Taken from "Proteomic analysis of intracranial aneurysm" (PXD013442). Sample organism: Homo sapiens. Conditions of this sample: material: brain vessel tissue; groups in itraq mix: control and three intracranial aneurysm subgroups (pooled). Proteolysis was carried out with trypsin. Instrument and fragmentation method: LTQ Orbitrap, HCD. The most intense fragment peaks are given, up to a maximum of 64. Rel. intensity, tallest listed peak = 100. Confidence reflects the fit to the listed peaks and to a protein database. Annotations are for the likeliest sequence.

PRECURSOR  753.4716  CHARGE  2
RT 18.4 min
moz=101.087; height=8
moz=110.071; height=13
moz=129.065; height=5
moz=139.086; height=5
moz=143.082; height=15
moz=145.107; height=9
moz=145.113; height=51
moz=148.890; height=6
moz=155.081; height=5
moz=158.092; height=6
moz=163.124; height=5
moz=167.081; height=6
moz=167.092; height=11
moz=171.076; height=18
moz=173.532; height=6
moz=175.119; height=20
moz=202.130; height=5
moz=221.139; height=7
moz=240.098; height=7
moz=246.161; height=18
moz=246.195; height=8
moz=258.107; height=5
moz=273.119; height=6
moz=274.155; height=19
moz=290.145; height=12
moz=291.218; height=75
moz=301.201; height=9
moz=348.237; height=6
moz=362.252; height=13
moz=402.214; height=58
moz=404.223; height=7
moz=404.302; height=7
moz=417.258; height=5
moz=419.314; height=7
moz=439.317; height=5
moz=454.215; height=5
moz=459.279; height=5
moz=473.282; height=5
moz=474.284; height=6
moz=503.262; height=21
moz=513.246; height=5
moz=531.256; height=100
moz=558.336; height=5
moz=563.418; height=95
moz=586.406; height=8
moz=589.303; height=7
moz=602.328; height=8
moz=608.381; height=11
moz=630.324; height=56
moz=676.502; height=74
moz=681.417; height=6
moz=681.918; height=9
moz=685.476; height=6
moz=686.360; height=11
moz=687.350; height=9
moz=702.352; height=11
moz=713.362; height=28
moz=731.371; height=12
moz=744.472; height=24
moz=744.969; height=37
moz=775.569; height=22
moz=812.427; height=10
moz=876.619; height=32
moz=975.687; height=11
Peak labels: 246.161 -> a1+, 274.155 -> b1+, 291.218 -> y1+, 402.214 -> b2+, 503.262 -> a3+, 513.246 -> b3-H2O+, 531.256 -> b3+, 563.418 -> y2+, 586.406 -> int TVLK(itraq4), 602.328 -> a4+, 608.381 -> y8-NH3++, 630.324 -> b4+, 676.502 -> y3+, 713.362 -> b5-H2O+, 731.371 -> b5+, 744.472 -> prec-H2O++, 744.969 -> prec-H2O++ isotope, 775.569 -> y4+, 812.427 -> b6-H2O+, 876.619 -> y5+, 975.687 -> y6+
Sequences that fit:
1. (itraq4)-EQEVTVLK(itraq4)K(itraq4) (prob. 99%)
Elemental formula: C59[13C]9H120N15[15N]3O19; Calculated mass: 1504.9190 Da; Explained intensity: 65%; Bonds covered: 8 of 8; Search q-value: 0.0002; Source protein: Myosin-11 (MYH11, P35749); Location: 1173-1181; Precursor neutral mass: 1504.929 Da